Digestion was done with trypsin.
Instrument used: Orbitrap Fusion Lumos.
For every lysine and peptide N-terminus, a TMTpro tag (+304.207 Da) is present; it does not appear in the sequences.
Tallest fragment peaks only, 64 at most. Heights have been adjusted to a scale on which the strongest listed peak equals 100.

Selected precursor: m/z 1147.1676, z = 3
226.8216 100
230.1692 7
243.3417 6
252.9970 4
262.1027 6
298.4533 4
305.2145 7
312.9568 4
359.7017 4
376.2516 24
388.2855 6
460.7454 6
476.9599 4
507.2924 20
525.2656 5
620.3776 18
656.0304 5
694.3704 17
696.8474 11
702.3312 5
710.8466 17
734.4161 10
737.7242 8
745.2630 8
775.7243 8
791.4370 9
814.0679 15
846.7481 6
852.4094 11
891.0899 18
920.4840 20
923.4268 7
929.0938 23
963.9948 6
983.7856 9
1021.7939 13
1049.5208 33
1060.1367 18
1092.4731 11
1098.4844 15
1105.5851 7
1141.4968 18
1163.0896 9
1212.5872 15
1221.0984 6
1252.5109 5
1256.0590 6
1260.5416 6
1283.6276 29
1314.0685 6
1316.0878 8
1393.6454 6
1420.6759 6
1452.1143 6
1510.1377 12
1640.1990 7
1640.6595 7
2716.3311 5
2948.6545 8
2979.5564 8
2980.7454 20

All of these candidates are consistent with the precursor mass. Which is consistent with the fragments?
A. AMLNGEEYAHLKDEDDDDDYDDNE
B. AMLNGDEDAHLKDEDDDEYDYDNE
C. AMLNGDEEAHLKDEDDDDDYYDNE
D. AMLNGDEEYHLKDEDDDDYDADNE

A

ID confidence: 99%
Labelled peaks: b7 = 1049.5208; b9 = 1283.6276; b1 = 376.2516; b6 = 920.4840; b2 = 507.2924; b3 = 620.3776; precursor-NH3+++ = 1141.4968; b10++ = 710.8466; b8 = 1212.5872; b4 = 734.4161; b15++ = 1163.0896; b5 = 791.4370; b14++ = 1105.5851; whole tag = 305.2145; b10 = 1420.6759; y2 = 262.1027; b10-NH3++ = 702.3312